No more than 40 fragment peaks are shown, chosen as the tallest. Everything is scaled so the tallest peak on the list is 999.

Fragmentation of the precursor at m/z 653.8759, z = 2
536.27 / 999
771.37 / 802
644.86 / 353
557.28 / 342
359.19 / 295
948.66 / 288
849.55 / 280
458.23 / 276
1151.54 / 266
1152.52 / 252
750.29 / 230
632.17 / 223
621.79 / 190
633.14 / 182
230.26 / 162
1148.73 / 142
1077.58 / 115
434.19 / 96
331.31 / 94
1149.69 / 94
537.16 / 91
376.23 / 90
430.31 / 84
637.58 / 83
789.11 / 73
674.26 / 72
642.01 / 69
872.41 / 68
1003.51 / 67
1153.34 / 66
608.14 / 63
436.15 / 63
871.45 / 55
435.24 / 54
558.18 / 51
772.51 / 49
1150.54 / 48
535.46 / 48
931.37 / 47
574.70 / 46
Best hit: [TMT6plex]-EVVVDC[Carbamidomethyl]K[TMT6plex]
Assignment confidence: very high
Alternatives: none
PTMs: a TMT 6/10/11-plex tag on the N-terminus, carbamidomethylation on C6 and a TMT 6/10/11-plex tag on K7 | Chemical formula: C51[13C]8H101N11[15N]2O17S | Theoretical neutral mass: 1305.7368 Da | Cleavages seen: 5 of 6 | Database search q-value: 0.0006 | Species: Paratrimastix pyriformis | Neutral mass: 1305.737 Da | Order not fixed by the main ion series: V4-D5
Ions assigned: {"a1": 331.31, "b1": 359.19, "y1": 376.23, "a2": 430.31, "b2": 458.23, "y2": 536.27, "y2 13C": 537.16, "b3": 557.28, "b3 13C": 558.18, "p-18^2+": 644.86, "y4": 750.29, "b5": 771.37, "b5 13C": 772.51, "y5": 849.55, "b6": 931.37, "y6": 948.66}

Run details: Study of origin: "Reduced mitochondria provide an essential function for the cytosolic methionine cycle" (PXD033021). Organism of origin: Paratrimastix pyriformis. The sample: material: cells; tmt channels: differential centrifugation subcellular fractions (LOPIT). Peptides were generated by digestion with trypsin. Data were collected with CID fragmentation on Orbitrap Fusion. Fragment m/z values are accurate only to about 0.5.